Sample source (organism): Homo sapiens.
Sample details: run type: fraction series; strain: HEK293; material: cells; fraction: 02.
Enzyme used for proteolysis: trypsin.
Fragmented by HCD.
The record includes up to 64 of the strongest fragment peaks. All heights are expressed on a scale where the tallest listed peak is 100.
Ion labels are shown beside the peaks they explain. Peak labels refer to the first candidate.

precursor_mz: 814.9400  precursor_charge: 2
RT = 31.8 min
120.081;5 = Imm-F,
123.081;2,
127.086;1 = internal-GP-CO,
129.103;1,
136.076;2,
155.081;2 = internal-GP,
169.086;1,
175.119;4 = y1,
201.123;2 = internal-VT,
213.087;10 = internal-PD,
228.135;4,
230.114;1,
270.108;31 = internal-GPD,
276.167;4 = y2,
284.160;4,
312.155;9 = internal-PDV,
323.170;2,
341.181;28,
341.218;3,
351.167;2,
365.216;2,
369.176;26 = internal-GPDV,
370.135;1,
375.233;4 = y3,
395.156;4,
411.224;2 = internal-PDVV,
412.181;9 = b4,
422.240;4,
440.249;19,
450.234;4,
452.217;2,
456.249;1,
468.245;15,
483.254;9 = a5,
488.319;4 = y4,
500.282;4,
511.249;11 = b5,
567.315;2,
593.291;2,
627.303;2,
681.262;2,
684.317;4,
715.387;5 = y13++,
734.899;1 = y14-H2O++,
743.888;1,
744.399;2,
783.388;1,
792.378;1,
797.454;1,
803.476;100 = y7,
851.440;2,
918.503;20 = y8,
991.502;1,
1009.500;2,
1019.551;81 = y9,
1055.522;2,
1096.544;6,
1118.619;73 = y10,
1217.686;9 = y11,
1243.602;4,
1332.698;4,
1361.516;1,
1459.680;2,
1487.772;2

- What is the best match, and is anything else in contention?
  (carb)-VGPDVVTDPAFLVTR, 99%

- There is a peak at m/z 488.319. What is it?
  The identity of the m/z 488.319 peak is y4: the last 4 residues (LVTR), charge 1+.

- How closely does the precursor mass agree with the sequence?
  theoretical_mz=814.9358; error=+5.2 ppm.

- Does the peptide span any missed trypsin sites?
  Missed cleavages: none.